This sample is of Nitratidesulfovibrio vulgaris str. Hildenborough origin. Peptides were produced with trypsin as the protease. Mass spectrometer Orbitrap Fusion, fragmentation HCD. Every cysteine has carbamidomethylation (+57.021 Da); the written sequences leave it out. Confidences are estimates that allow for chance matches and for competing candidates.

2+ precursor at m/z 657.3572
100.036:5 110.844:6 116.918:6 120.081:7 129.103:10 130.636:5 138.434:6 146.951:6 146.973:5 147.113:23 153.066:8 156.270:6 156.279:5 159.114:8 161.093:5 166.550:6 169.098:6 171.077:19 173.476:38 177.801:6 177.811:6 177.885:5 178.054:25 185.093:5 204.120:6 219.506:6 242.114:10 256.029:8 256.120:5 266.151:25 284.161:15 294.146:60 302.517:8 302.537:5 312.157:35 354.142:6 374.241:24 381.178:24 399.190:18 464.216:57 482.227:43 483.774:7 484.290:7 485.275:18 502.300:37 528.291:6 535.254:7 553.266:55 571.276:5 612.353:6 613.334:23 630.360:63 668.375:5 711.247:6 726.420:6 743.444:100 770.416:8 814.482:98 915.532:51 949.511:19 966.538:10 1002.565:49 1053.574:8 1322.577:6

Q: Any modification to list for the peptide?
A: The answer is yes: cyclisation to pyroglutamate on the N-terminus.

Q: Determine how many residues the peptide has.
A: Peptide length = 12 residues.

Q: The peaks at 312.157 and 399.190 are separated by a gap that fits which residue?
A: A gap of 87.033 fits serine (S), residue mass 87.032.

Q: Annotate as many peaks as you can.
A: [(147.113, "y1 +K"), (374.241, "y3 +NL"), (502.300, "y4 +Q"), (630.360, "y5 +Q"), (743.444, "y6 +L"), (814.482, "y7 +A"), (915.532, "y8 +T"), (1002.565, "y9 +S"), (312.157, "b3 +(-17.03)-QTV"), (399.190, "b4 +S"), (571.276, "b6 +TA"), (129.103, "y1-H2O"), (484.290, "y4-H2O"), (485.275, "y4-NH3"), (613.334, "y5-NH3"), (726.420, "y6-NH3"), (294.146, "b3-H2O"), (381.178, "b4-H2O"), (482.227, "b5-H2O"), (553.266, "b6-H2O"), (185.093, "a2"), (284.161, "a3")]

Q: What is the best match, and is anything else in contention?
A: (-17.03)-QTVSTALQQNLK
P(correct): 0.99